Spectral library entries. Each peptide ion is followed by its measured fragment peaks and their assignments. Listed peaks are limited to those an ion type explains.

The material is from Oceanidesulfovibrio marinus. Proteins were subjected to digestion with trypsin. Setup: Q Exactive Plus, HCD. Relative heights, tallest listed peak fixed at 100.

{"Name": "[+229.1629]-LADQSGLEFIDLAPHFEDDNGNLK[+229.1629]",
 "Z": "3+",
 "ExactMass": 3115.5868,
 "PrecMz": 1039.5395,
 "x": [120.081,207.124,230.170,235.119,376.186,376.275,529.318,709.347,749.366,757.875,774.466,801.429,849.935,889.493,914.516,1004.521,1043.556,1133.562,1190.621,1280.632,1418.734,1514.740,1602.856],
 "RelativeIntensity": [34,15,64,43,17,28,38,15,16,100,21,15,15,15,17,15,43,21,15,30,32,39,31],
 "ann": ["F immonium","int PH-CO","tag ion","int PH","int FID","y1","b3","y10 2+","y11-NH3 2+","y11 2+","y5","b6","y13 2+","y6","b7","y7","b8","y8","b9","y9","b11","y11","b13"]}
Assignment confidence: 0.99

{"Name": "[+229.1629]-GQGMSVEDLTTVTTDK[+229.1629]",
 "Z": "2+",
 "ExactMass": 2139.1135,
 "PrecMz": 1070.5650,
 "x": [230.170,287.191,376.275,415.249,472.271,491.302,575.315,592.349,603.311,690.342,693.397,789.410,792.465,893.512,918.454,994.562,1033.480,1061.558,1107.644,1146.566,1222.671,1247.610,1348.658,1351.713,1429.717,1447.728,1537.813,1764.849],
 "RelativeIntensity": [43,9,100,15,7,11,5,14,15,12,31,12,9,10,12,11,35,23,24,10,8,6,4,8,5,7,7,16],
 "ann": ["tag ion","b1","y1","b2","b3","y2","a4","y3","b4","b5","y4","b6","y5","y6","b7","y7","b8","precursor-H2O 2+","y8","b9","y9","b10","b11","y10","b12-H2O","b12","y12","b15"]}
Assignment confidence: 0.99

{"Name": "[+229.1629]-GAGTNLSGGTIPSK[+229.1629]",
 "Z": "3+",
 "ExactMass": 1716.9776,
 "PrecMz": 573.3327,
 "x": [230.170,280.683,376.275,435.250,463.307,560.360,630.340,743.426,830.457,1027.537,1045.546],
 "RelativeIntensity": [26,29,33,38,13,100,25,14,5,13,7],
 "ann": ["tag ion","y3 2+","y1","y11 3+","y2","y3","b5","b6","b7","b10-H2O","b10"]}
Assignment confidence: 0.99